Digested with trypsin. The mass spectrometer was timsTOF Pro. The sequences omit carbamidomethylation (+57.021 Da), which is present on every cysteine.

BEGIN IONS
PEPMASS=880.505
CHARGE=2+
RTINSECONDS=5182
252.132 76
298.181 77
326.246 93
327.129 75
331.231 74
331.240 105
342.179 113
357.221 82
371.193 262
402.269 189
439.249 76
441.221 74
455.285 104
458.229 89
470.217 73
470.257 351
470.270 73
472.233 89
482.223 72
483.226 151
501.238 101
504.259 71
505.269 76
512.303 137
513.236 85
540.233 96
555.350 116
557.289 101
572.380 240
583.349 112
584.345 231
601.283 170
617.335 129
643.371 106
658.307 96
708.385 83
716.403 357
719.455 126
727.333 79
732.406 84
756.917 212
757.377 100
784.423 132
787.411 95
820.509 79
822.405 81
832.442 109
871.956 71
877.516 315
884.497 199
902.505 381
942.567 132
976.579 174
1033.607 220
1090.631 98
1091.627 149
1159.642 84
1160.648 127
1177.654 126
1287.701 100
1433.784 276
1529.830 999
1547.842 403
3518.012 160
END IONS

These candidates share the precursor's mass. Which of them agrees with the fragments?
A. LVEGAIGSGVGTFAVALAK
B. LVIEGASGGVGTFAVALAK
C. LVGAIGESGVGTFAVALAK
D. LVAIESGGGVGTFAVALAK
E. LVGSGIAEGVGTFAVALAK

B, that is, LVIEGASGGVGTFAVALAK.

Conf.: 0.99
Peak annotations:
326.246 → b(3)
331.231 → y(3)
371.193 → int(IEGA)
402.269 → y(4)
455.285 → b(4)
512.303 → b(5)
555.350 → y(6)-NH3
572.380 → y(6)
583.349 → b(6)
719.455 → y(7)
784.423 → b(9)
877.516 → y(9)
976.579 → y(10)
1033.607 → y(11)
1090.631 → y(12)
1159.642 → y(13)-H2O
1160.648 → y(13)-NH3
1177.654 → y(13)
1287.701 → y(15)-H2O
1529.830 → y(17)-H2O
1547.842 → y(17)
Probable second peptide in the scan: ETPTATGSLSVVINAGSR (2+, m/z 880.46): b(6) 601.283, y(6) 617.335, b(7) 658.307, y(7) 716.403, y(9) 902.505